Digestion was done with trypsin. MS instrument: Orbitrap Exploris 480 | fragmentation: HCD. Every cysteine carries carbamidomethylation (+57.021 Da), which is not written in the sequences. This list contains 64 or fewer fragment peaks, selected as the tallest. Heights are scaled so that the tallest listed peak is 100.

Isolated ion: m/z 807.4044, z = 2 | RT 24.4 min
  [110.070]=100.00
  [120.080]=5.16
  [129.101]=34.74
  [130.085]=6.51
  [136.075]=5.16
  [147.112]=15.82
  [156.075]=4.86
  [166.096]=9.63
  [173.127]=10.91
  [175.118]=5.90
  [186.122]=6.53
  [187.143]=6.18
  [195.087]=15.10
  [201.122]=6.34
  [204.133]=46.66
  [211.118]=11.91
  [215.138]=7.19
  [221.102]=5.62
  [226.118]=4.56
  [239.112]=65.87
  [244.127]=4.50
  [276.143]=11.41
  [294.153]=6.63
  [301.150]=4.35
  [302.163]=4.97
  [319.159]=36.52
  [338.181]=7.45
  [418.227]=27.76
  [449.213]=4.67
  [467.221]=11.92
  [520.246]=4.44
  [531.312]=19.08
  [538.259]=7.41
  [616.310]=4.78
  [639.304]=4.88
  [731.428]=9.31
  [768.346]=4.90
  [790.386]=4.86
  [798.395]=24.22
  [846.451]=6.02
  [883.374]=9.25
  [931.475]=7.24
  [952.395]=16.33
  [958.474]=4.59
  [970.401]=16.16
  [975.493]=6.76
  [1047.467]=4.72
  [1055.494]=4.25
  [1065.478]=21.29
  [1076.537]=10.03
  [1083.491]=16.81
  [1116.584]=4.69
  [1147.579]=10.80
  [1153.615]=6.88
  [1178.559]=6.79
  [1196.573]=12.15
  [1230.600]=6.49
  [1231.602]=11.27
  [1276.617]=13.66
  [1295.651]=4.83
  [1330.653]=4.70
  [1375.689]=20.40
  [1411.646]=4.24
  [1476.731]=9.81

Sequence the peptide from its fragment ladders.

The neutral mass of the precursor (m/z 807.4044, 2+) is 1612.794 Da.

y series from the C-terminal end, starting value H2O + H+ (19.018):
y1 147.112: +128.094 = K
y2 204.133: +57.021 = G
y3 319.159: +115.026 = D
y4 418.227: +99.068 = V
y5 531.312: +113.085 = L/I
y7 731.428: +200.116 = possibly L/I + S, or T + V
y8 846.451: +115.023 = D
y9 975.493: +129.042 = E
y10 1076.537: +101.044 = T
y11 1147.579: +71.042 = A
y12 1276.617: +129.038 = E
y13 1375.689: +99.072 = V
y14 1476.731: +101.042 = T
Intact peptide (MH+) less the final y ion: 137.07 = H

b ladder, starting at 1.007 for a proton, read from the N-terminus:
b2 239.112: +238.105 = possibly H + T
b3 338.181: +99.069 = V
b4 467.221: +129.040 = E
b5 538.259: +71.038 = A
b6 639.304: +101.045 = T
b7 768.346: +129.042 = E
b8 883.374: +115.028 = D
b9 970.401: +87.027 = S
b10 1083.491: +113.090 = L/I
b11 1196.573: +113.082 = L/I
b12 1295.651: +99.078 = V
Beyond the last b ion, up to the whole peptide (MH+, less water): 300.14 = possibly H + Y, or N + W

The peptide assignment is HTVEATEDSIIVDGK, for which the calculated mass is 1612.794 Da. The mass differences alone cannot distinguish L from I.

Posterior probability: 99%
Interpreted peaks:
mz,ion
110.07,imm(H)
129.10,y1-H2O
130.09,y1-NH3
147.11,y1
173.13,internal TV-CO
186.12,y2-H2O
201.12,internal TV
204.13,y2
211.12,a2
221.10,b2-H2O
239.11,b2
301.15,y3-H2O
319.16,y3
338.18,b3
418.23,y4
449.21,b4-H2O
467.22,b4
520.25,b5-H2O
531.31,y5
538.26,b5
639.30,b6
731.43,y7
768.35,b7
798.40,p-H2O++
846.45,y8
883.37,b8
952.40,b9-H2O
958.47,y9-NH3
970.40,b9
975.49,y9
1055.49,a10
1065.48,b10-H2O
1076.54,y10
1083.49,b10
1147.58,y11
1178.56,b11-H2O
1196.57,b11
1276.62,y12
1295.65,b12
1375.69,y13
1476.73,y14